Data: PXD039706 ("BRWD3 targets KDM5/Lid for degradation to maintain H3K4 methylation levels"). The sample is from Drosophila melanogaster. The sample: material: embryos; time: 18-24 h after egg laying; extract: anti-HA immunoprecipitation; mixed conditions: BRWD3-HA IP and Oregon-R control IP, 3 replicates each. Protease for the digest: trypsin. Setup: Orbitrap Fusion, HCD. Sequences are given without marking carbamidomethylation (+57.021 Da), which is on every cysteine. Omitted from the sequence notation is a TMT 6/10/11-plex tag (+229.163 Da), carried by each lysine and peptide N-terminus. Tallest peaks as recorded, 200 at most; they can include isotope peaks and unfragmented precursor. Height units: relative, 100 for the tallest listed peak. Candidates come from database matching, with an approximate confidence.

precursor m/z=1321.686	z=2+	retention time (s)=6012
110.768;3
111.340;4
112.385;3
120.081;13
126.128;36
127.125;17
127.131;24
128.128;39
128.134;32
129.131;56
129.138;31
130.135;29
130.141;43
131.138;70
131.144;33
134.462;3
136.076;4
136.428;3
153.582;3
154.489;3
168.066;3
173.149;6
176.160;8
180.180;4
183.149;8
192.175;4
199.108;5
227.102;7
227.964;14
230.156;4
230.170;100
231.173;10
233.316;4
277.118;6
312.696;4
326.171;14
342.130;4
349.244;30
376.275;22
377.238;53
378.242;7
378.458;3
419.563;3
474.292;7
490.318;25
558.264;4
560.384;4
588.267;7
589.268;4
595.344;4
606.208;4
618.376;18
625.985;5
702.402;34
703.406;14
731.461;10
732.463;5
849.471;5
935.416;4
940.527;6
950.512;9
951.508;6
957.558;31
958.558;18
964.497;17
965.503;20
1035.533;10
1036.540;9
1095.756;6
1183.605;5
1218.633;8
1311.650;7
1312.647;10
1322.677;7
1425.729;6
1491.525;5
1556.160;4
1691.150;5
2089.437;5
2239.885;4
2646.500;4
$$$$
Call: FPIDFDAFELCTPELQNK [almost certain, 99%]
Mods: only the fixed ones | Calculated mass: 2641.3504 Da | Cleavages seen: 13 of 17 | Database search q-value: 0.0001 | Protein: Ubiquitin carboxyl-terminal hydrolase (Usp14, Q9VKZ8) | Location: 336-353 | Organism: Drosophila melanogaster | Stretches of unproven order: I3-D4, F8-E9, C11-T12, P13-E14
Fragment matches: 376.275 -> y1+ +K, 490.318 -> y2+ +N, 618.376 -> y3+ +Q, 731.461 -> y4+ +L, 957.558 -> y6+ +PE, 1218.633 -> y8+ +CT, 377.238 -> b1+ +F, 474.292 -> b2+ +P, 702.402 -> b4+ +ID, 849.471 -> b5+ +F, 964.497 -> b6+ +D, 1035.533 -> b7+ +A, 1311.650 -> b9+ +FE, 940.527 -> y6-NH3+, 349.244 -> a1+, 199.108 -> internal TP, 227.102 -> internal PE, 277.118 -> internal FE, 326.171 -> internal PID, 588.267 -> internal PIDFD, 120.081 -> immonium F, 230.170 -> cleaved tag, 126.128 -> tag reporter, 127.125 -> tag reporter, 127.131 -> tag reporter, 128.128 -> tag reporter, 128.134 -> tag reporter, 129.131 -> tag reporter, 129.138 -> tag reporter, 130.135 -> tag reporter, 130.141 -> tag reporter, 131.138 -> tag reporter, 131.144 -> tag reporter, 231.173 -> cleaved tag isotope, 378.242 -> b1+ isotope, 589.268 -> internal PIDFD isotope, 703.406 -> b4+ isotope, 732.463 -> y4+ isotope, 958.558 -> y6+ isotope, 965.503 -> b6+ isotope, 1036.540 -> b7+ isotope, 1312.647 -> b9+ isotope